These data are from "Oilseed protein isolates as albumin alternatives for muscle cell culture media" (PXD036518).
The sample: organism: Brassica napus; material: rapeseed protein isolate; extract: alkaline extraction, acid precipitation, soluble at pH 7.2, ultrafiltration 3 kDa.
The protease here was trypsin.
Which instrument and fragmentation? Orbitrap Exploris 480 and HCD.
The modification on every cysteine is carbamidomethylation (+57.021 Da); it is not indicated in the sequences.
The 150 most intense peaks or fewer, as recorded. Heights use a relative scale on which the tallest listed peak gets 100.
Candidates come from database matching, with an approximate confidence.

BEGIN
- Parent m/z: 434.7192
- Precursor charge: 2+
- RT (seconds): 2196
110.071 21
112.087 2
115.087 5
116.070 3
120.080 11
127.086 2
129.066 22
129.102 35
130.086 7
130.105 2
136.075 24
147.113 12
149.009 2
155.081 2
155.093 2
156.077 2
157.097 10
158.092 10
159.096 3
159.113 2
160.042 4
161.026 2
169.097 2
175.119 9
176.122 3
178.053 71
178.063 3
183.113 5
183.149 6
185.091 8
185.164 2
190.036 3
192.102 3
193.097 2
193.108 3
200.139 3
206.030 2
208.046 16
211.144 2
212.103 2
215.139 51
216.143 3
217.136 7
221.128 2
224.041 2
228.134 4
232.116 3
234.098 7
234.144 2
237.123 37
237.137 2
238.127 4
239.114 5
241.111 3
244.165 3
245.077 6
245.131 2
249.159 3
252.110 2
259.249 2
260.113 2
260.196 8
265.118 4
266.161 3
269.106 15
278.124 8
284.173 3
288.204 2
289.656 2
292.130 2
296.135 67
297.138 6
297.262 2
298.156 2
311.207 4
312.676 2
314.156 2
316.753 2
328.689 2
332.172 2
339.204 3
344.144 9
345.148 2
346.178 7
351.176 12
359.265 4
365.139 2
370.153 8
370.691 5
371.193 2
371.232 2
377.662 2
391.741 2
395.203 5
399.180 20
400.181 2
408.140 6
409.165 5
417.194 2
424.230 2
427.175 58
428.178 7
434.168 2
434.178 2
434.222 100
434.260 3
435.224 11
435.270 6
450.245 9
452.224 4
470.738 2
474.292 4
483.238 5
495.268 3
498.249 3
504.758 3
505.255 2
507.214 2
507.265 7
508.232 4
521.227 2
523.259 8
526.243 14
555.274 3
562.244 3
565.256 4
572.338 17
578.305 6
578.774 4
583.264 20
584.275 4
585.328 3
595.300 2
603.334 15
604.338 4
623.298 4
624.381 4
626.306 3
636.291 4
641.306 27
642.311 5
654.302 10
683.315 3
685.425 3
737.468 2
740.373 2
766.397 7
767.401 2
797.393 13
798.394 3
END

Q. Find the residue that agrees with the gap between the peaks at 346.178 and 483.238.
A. Here the gap is 137.060, a match for histidine (H) with its residue mass of 137.059.

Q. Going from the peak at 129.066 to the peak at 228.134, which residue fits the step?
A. The peaks are 99.068 apart, matching valine (V) with residue mass 99.068.

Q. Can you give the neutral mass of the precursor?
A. A neutral mass of 867.424 Da follows from (m/z − 1.00728) × 2.

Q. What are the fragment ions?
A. 215.139 [y_2 +PV] | 346.178 [y_3 +M] | 483.238 [y_4 +H] | 641.306 [y_6 +GT] | 740.373 [y_7 +V] | 370.691 [y_7(2+)] | 797.393 [y_8 +G] | 129.066 [b_2 +AG] | 228.134 [b_3 +V] | 523.259 [b_6 +GTH] | 654.302 [b_7 +M] | 623.298 [y_6-H2O] | 636.291 [b_7-H2O] | 200.139 [a_3] | 495.268 [a_6] | 626.306 [a_7] | 278.124 [int. GTH-H2O] | 296.135 [int. GTH] | 370.153 [int. THM] | 395.203 [int. VGTH] | 427.175 [int. GTHM] | 110.071 [Imm-H] | 216.143 [y_2 13C] | 297.138 [int. GTH 13C] | 371.193 [y_7(2+) 13C] | 428.178 [int. GTHM 13C] | 642.311 [y_6 13C] | 798.394 [y_8 13C]

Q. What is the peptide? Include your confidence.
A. AGVGTHMPV - near certain, 99%

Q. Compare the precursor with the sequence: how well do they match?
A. Since the calculated m/z is 434.7209, the error works out to -3.9 ppm.